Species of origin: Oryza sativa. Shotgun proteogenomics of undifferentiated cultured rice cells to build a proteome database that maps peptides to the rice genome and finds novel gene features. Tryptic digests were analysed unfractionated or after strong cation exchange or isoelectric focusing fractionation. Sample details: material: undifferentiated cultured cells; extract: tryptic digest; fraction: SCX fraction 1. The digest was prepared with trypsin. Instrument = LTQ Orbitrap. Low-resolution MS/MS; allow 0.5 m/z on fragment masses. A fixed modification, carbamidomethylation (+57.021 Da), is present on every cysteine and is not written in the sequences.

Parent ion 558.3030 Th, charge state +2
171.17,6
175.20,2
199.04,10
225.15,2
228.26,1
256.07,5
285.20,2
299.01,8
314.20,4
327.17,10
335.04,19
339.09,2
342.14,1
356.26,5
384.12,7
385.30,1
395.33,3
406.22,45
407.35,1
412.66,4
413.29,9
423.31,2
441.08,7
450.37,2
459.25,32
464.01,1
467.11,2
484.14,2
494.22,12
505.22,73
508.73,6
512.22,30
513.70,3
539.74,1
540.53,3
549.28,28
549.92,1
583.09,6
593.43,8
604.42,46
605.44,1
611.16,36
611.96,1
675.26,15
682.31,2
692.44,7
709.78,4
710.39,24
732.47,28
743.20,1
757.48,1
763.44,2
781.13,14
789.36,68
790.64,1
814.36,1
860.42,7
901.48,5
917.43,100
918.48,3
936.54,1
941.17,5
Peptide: VVGAGGAVVACR
How sure: near certain
Alternatives: nothing close
Mods: only the fixed ones
Precursor mass error: -0.2 ppm
Matched intensity: 92%
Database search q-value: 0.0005
Species: Oryza sativa
Neutral mass: 1114.591 Da
Order not shown by the fragments: C11-R12
Fragment assignments: 171.17: a2 | 199.04: b2 | 256.07: b3 | 299.01: a4 | 327.17: b4 | 335.04: y2 | 356.26: a5 | 384.12: b5 | 385.30: b5+i | 395.33: y8²⁺ | 406.22: y3 | 407.35: y3+i | 413.29: a6 | 423.31: b6-H2O | 441.08: b6 | 459.25: y10²⁺ | 494.22: b7-H2O | 505.22: y4 | 508.73: y11²⁺ | 512.22: b7 | 549.28: precursor-H2O²⁺ | 593.43: b8-H2O | 604.42: y5 | 605.44: y5+i | 611.16: b8 | 675.26: y6 | 692.44: b9-H2O | 710.39: b9 | 732.47: y7 | 763.44: b10-H2O | 781.13: b10 | 789.36: y8 | 860.42: y9 | 917.43: y10 | 918.48: y10+i